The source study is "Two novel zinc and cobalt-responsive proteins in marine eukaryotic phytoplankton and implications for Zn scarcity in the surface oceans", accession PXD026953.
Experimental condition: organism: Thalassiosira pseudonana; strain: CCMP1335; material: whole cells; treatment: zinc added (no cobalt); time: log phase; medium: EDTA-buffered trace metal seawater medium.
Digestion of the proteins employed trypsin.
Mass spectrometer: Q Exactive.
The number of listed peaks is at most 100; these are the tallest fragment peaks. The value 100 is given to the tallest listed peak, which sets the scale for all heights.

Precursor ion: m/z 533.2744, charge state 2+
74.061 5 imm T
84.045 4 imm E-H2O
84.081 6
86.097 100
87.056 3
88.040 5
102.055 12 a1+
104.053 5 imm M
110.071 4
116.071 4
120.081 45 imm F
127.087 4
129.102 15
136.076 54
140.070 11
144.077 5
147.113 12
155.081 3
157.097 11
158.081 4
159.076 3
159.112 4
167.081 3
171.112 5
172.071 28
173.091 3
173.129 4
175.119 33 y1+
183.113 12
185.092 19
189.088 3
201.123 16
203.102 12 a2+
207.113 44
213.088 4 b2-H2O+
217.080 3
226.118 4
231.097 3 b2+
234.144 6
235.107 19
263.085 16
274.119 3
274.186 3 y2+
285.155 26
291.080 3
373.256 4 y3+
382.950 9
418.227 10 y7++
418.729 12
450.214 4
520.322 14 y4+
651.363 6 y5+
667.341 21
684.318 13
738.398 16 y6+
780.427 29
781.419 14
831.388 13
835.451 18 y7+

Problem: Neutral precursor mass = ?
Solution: 1064.534 Da = 2 × (m/z − 1.00728).

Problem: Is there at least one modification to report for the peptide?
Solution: None to report.

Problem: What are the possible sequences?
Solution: ETPSMFVVR [0.99]

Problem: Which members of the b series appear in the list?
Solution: b2.

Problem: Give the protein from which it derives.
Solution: UDP-glucose 6-dehydrogenase (UGDH1, B8CCA5, Thalassiosira pseudonana), residues 348 to 356 (shared; other genes: 1).